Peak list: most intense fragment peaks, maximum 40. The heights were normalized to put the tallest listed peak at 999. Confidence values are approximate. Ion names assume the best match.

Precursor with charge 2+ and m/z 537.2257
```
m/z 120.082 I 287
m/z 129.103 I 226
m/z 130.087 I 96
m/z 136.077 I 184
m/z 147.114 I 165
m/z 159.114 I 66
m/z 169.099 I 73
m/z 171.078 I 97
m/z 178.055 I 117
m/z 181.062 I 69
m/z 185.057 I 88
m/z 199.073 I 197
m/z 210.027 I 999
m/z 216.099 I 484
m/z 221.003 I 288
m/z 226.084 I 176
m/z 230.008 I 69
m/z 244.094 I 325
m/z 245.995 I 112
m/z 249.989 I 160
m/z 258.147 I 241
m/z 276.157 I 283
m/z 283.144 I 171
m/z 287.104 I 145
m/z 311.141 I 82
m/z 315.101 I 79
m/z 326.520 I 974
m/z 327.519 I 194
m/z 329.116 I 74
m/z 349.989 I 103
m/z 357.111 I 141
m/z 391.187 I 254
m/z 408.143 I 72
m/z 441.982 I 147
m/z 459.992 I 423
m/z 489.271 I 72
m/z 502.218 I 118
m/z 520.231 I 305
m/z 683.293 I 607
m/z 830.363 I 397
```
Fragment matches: 147.11 [y1] | 276.16 [y2] | 391.19 [y3] | 520.23 [y4] | 683.29 [y5] | 830.36 [y6] | 244.09 [b2] | 129.10 [y1-H2O] | 130.09 [y1-NH3] | 258.15 [y2-H2O] | 502.22 [y4-H2O] | 226.08 [b2-H2O] | 216.10 [a2] | 283.14 [internal FY-CO] | 311.14 [internal FY] | 408.14 [internal YED] | 120.08 [imm F] | 136.08 [imm Y]
Peptide: NEFYEDEK (very strong)
Intensity explained: 49% | Bond coverage: 6 of 7 | Protein match: Histone deacetylase (LOC113503209, A0A7E5WJI4) | Precursor neutral mass: 1072.437 Da

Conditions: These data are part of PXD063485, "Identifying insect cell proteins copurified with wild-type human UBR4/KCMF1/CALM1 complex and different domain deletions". Organism(s): Trichoplusia ni. Conditions of this sample: strain: High Five cells; material: purified recombinant human UBR4/KCMF1/CALM1 complex with copurified insect proteins; extract: HisTrap affinity and size-exclusion purification. Proteins were cut into peptides with trypsin. Acquired on Orbitrap Exploris 480 with HCD.